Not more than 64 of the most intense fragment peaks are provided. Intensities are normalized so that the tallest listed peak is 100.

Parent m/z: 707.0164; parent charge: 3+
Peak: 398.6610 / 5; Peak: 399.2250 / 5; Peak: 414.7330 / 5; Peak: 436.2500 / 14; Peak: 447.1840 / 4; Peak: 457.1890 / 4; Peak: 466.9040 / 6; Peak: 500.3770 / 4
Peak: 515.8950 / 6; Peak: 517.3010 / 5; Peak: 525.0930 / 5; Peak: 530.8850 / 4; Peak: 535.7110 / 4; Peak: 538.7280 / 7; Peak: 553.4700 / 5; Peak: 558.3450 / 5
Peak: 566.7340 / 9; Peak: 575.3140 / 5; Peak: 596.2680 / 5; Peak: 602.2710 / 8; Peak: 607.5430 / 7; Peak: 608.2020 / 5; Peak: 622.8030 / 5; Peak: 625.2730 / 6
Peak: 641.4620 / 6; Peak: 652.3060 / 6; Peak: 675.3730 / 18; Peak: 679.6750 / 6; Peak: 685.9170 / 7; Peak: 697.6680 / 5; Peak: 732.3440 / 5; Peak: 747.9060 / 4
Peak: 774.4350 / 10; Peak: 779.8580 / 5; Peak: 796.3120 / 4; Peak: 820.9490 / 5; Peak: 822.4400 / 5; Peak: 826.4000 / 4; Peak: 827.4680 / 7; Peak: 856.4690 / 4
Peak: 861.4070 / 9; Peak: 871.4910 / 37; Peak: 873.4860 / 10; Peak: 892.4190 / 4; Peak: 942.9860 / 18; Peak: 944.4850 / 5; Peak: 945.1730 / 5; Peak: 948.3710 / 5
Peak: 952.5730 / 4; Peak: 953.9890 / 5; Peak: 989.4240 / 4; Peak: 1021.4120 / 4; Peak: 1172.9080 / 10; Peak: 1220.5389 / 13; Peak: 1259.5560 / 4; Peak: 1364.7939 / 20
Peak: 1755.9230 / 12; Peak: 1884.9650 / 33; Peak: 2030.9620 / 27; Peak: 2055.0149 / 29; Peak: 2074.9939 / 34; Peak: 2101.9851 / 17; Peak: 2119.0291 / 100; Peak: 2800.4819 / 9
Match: SM[Oxidation]EDFEPGRVVEQIEPLK (confidence 90%)
Modified residues: oxidation on M2 | Error: -1.4 ppm | Share of listed intensity explained: 30% | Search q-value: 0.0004
Peak labels: 856.4690 -> y7; 1364.7939 -> y12; 820.9490 -> y14(2+); 1755.9230 -> y15; 1884.9650 -> y16; 942.9860 -> y16(2+); 608.2020 -> b5-H2O; 2119.0291 -> parent

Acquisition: Peptides were generated by digestion with trypsin. Tandem mass spectra were obtained on timsTOF Pro.